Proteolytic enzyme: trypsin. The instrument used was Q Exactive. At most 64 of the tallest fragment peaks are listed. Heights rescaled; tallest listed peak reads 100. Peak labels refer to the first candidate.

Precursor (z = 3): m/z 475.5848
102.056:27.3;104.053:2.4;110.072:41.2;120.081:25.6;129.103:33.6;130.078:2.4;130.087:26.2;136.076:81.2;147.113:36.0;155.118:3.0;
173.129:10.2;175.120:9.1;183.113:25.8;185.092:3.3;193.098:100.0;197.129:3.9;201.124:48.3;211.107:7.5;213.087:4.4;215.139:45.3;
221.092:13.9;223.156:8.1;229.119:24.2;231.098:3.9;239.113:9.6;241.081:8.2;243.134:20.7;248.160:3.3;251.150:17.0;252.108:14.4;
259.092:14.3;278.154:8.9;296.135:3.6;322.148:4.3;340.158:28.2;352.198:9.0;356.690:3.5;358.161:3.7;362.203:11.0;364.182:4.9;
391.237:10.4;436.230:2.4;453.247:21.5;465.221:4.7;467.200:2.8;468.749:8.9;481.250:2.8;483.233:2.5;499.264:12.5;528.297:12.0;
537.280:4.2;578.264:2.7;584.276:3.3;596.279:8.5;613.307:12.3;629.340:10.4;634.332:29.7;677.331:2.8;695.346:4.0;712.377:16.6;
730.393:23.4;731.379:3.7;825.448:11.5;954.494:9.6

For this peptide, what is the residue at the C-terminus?
Lysine, i.e. K.

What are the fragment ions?
imm E (102.056), imm H (110.072), y1-H2O+ (129.103), y1-NH3+ (130.087), y1+ (147.113), a2+ (215.139), b2+ (243.134), y2+ (248.160), y6++ (356.690), internal EEV (358.161), y3+ (362.203), internal VNHN (465.221), internal NHNT (467.200), y8-H2O++ (468.749), y4-H2O+ (481.250), y4+ (499.264), y5-NH3+ (596.279), y5+ (613.307), y6-NH3+ (695.346), y6+ (712.377), y7+ (825.448), y8+ (954.494)

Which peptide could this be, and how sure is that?
  LEEVELVNHNTK: 0.99

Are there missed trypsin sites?
No site was missed.

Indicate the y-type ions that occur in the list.
y1, y2, y3, y4, y5, y6, y7 and y8.

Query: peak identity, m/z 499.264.
mz=499.264; ion=y4+; description=the last 4 residues (HNTK), charge 1+

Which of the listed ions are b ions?
b2.